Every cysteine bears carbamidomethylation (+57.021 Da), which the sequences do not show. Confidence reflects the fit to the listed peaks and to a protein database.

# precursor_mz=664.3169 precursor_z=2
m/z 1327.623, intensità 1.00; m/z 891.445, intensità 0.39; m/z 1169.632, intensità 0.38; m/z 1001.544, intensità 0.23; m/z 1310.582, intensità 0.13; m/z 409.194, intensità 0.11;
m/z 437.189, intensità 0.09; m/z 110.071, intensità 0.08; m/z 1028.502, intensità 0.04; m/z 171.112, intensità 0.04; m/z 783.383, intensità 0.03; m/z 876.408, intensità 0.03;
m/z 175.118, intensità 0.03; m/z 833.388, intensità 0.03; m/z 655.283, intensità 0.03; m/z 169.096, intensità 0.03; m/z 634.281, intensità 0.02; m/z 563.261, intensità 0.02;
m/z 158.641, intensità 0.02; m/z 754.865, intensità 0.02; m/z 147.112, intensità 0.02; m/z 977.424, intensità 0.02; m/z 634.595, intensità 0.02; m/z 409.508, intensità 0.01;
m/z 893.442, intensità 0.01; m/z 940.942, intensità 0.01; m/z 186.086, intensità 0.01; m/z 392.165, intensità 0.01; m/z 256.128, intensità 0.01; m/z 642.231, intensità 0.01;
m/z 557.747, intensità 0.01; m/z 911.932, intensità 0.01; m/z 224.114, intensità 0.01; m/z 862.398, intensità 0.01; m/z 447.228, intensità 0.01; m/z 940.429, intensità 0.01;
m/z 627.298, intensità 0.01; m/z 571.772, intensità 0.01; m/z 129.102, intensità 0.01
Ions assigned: imm. H = 110.071, y1 = 175.118, b2 = 186.086, a4 = 409.194, b4 = 437.189, y9-NH3 2+ = 563.261, y9 2+ = 571.772, y7 = 891.445, y8 = 1028.502, parent = 1327.623
Candidate: ANNHPAAYWQR
Confidence: good
Mods: none
Monoisotopic mass: 1326.6218 Da
Precursor mass error: -1.9 ppm
Intensity explained: 60%
Backbone bonds with an ion: 4 of 10
Protein match: NFX1-type zinc finger-containing protein 1 (ZNFX1, Q9P2E3)
Protein's organism: Homo sapiens
Order taken from the database: A1-N2, P5-Q10

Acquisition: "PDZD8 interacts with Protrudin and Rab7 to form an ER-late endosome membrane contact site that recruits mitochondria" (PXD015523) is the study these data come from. Taxon: Homo sapiens. Experimental condition: strain: HCT116; material: cells; treatment: DSP crosslinking; extract: immunoprecipitation, on-bead tryptic digest. The proteins had been digested by trypsin. MS used: Q Exactive Plus. These are deconvoluted peaks, so an ion of higher charge, the precursor included, can appear at its 1+ m/z.